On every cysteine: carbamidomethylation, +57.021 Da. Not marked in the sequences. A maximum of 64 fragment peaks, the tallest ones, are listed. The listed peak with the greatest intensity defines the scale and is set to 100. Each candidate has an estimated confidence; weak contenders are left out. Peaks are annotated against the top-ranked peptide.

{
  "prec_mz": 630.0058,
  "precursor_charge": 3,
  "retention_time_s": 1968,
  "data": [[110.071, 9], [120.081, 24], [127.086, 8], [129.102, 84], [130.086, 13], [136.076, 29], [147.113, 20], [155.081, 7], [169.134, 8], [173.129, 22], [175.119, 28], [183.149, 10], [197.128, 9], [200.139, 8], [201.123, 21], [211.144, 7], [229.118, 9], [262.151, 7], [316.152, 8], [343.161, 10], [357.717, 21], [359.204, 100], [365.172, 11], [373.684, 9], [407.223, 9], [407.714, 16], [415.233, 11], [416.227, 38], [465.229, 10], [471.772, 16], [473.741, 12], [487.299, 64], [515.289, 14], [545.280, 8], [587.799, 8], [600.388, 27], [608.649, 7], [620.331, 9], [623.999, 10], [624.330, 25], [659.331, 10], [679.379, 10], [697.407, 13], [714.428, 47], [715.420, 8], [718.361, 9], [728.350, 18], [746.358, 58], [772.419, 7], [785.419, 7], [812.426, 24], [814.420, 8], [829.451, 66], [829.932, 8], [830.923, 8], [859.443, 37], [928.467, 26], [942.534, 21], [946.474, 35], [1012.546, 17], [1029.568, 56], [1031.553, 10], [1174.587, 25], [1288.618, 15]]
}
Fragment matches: 175.119 is y1, 262.151 is y2, 359.204 is y3, 487.299 is y4, 600.388 is y5, 714.428 is y6, 357.717 is y6^2, 829.451 is y7, 415.233 is y7^2, 942.534 is y8, 471.772 is y8^2, 1029.568 is y9, 515.289 is y9^2, 155.081 is b2, 545.280 is b5, 659.331 is b6, 746.358 is b7, 373.684 is b7^2, 859.443 is b8, 946.474 is b9, 473.741 is b9^2, 1174.587 is b11, 587.799 is b11^2, 1288.618 is b12, 697.407 is y6-NH3, 812.426 is y7-NH3, 1012.546 is y9-NH3, 785.419 is y14-NH3^2, 728.350 is b7-H2O, 365.172 is b7-NH3^2, 928.467 is b9-H2O, 465.229 is b9-NH3^2, 127.086 is a2, 718.361 is a7, 623.999 is precursor-H2O^3, 624.330 is precursor-NH3^3, 173.129 is int. SI-CO, 201.123 is int. SI, 229.118 is int. LD, 316.152 is int. SLD, 343.161 is int. LDN, 120.081 is imm(F)
Match: GPFRSNSISLDNLKPSR
Confidence: almost certain, 99%
Could also be: n/a
Chemical formula: C81H134N26O26 | Theoretical neutral mass: 1886.9963 Da | Precursor error: -0.4 ppm | Intensity explained: 74% | Bond coverage: 13 of 16 | Measured neutral mass: 1886.996 Da | Stretches of unproven order: G1-P2, F3-S5

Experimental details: The fragments were produced by HCD. Origin: chemical peptide synthesis.